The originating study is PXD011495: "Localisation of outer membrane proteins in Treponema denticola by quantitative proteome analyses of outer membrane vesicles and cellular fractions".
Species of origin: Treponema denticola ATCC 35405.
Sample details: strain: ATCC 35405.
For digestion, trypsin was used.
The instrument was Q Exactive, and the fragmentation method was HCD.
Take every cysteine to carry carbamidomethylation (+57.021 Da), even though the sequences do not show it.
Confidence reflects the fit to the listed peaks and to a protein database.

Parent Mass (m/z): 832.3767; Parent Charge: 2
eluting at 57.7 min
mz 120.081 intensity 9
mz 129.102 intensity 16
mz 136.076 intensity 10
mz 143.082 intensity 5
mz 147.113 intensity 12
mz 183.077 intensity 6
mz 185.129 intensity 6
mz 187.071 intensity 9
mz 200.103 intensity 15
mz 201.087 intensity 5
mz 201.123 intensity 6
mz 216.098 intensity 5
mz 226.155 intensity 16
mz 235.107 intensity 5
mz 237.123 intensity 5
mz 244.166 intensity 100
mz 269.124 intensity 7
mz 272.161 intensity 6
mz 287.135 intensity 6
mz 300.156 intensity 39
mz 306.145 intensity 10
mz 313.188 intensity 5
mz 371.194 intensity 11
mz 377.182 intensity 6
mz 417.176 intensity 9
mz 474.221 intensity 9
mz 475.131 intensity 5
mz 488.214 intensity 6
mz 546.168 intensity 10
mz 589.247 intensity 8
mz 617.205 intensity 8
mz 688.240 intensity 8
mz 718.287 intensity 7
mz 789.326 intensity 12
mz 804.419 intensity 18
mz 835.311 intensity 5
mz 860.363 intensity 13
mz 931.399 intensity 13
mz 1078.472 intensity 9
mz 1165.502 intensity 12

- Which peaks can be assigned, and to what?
  147.11 (y1+) | 244.17 (y2+) | 474.22 (y4+) | 589.25 (y5+) | 718.29 (y6+) | 789.33 (y7+) | 860.36 (y8+) | 931.40 (y9+) | 1078.47 (y10+) | 1165.50 (y11+) | 187.07 (b2+) | 300.16 (b3+) | 371.19 (b4+) | 129.10 (y1-H2O+) | 226.16 (y2-H2O+) | 272.16 (a3+) | 143.08 (int AA) | 183.08 (int AE-H2O) | 185.13 (int IA) | 200.10 (int AQ) | 201.09 (int AE) | 216.10 (int QS) | 235.11 (int SF) | 269.12 (int AQS-H2O) | 287.14 (int AQS) | 306.15 (int SFA) | 313.19 (int IAQ) | 377.18 (int SFAA) | 475.13 (int EDDD) | 120.08 (imm F)

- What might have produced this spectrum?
  ADIAQSFAAAEDDDPK - secure

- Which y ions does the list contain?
  y1, y2, y4, y5, y6, y7, y8, y9, y10 and y11.

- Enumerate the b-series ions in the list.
  b2, b3 and b4.